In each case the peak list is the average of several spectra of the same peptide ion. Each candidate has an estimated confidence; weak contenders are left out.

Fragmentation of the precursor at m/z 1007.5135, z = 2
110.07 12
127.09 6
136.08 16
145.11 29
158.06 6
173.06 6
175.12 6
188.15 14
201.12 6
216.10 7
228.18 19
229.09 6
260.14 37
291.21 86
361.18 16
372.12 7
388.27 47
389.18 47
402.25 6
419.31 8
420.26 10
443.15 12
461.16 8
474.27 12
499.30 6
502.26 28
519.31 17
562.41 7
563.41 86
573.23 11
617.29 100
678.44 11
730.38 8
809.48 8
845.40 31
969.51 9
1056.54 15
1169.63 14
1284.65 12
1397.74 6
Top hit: [iTRAQ4plex]-DELDIDLSC[Carbamidomethyl]MDK[iTRAQ4plex]K[iTRAQ4plex] [very high, 99%]
Monoisotopic mass: 2013.0124 Da
Intensity explained: 70%
Bonds covered: 12 of 12
Source protein: Adenosine deaminase (ADA, Q8IJA9)
Stretches of unproven order: none
Assigned peaks: y1 = 291.21 | y2 = 563.41 | y3 = 678.44 | y4 = 809.48 | y5 = 969.51 | y6 = 1056.54 | y7 = 1169.63 | y8 = 1284.65 | y9 = 1397.74 | b1 = 260.14 | b2 = 389.18 | b3 = 502.26 | b4 = 617.29 | b5 = 730.38 | b6 = 845.40 | a2 = 361.18 | a3 = 474.27 | int LS = 201.12 | whole tag = 145.11

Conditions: Taxon: Plasmodium falciparum. Fragmentation by HCD.